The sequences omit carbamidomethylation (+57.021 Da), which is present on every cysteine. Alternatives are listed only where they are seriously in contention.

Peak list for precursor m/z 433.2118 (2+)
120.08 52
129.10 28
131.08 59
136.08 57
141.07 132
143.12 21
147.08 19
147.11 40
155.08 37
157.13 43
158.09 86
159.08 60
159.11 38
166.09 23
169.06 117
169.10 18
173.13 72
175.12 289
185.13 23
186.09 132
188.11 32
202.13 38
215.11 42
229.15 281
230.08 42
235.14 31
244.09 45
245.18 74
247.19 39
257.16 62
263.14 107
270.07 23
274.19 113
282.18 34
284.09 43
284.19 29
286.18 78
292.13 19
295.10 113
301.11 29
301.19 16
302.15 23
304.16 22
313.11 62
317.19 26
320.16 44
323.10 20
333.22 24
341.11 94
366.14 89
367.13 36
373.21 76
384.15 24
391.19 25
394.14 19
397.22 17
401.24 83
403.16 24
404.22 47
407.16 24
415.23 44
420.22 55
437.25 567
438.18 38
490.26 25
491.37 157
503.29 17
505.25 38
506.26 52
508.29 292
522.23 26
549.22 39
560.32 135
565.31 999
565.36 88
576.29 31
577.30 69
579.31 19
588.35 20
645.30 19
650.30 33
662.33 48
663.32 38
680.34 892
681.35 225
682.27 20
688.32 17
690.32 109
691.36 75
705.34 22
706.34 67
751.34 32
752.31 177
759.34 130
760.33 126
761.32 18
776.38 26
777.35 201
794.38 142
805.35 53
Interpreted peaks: y5 565.31, y6 680.34, y3 437.25, y4 508.29, y1 175.12, y7-NH3 777.35, y7 794.38, b2 186.09, b2-NH3 169.06, y2 274.19, YV internal 263.14, b4-NH3 341.11, a2 158.09, y2-NH3 257.16, immonium Y 136.08, y3-NH3 420.22, y6-H2O 662.33, DGA internal 244.09, b3-NH3 284.09, ND internal 230.08, YV-CO internal 235.14, b3 301.11, GAYV internal 391.19, DGAY internal 407.16, GAY internal 292.13
Assignment: ANDGAYVR [confident]
Modifications: none; Molecular formula: C36H56N12O13; Calculated monoisotopic mass: 864.4090 Da; Error: +0.1 ppm; Share of listed intensity explained: 52%; Bonds covered: 7 of 7; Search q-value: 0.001; Neutral mass: 864.409 Da; Residues whose order the peaks leave open: none

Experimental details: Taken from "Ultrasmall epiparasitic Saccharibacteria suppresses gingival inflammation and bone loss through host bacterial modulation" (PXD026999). organism=Schaalia odontolytica. Cells grown 24 h in BHI; SDS boiling, freeze-thaw and washes to purify cell walls; mutanolysin release of cell wall proteins; FASP trypsin digestion; C18 cleanup; nanoLC-MS/MS on Orbitrap Fusion. Recorded for this sample: material: cell wall; medium: brain heart infusion (BHI) broth; time: 24 h growth; extract: mutanolysin-released cell wall proteins. enzyme=trypsin. Measured on Orbitrap Fusion.